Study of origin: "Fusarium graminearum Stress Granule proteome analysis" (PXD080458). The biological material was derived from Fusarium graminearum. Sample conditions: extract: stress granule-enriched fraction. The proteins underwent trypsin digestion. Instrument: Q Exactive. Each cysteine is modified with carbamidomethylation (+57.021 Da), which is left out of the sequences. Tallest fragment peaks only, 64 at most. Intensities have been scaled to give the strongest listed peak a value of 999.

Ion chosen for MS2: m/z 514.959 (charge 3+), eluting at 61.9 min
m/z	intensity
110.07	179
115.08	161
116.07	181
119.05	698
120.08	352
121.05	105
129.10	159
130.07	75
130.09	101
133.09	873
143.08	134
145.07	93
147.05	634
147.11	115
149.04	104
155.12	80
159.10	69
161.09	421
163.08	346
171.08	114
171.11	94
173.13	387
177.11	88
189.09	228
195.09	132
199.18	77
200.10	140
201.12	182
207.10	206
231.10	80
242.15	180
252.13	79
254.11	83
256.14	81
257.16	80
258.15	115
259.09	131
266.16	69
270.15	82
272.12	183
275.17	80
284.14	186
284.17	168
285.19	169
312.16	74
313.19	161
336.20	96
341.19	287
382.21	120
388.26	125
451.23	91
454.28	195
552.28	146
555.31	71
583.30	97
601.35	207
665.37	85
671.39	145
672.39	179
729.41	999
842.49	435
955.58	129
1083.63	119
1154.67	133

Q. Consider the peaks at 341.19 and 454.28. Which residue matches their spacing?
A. Subtraction gives 113.09, which matches the residue mass of leucine or isoleucine (L/I) (113.08).

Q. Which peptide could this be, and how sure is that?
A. TSTVAGALLGAFIGHK
Confidence in the match: 99%

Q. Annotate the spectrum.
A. 729.41 = y7, 842.49 = y8, 161.09 = a2, 120.08 = Imm-F, 341.19 = y3, 189.09 = b2, 601.35 = y5, 454.28 = y4, 272.12 = b3-H2O, 242.15 = GAL internal, 110.07 = Imm-H, 672.39 = y6, 284.17 = y2, 313.19 = AGAL internal, 129.10 = y1-H2O, 200.10 = AGA internal, 1154.67 = y12, 955.58 = y9, 1083.63 = y11, 147.11 = y1, 171.08 = b2-H2O, 130.09 = y1-NH3, 266.16 = y2-H2O

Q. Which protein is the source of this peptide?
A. Glycine zipper 2TM domain-containing protein (FUG_LOCUS469551, A0A679P1V4, Gibberella zeae), residues 184 to 199.

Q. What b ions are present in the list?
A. b2.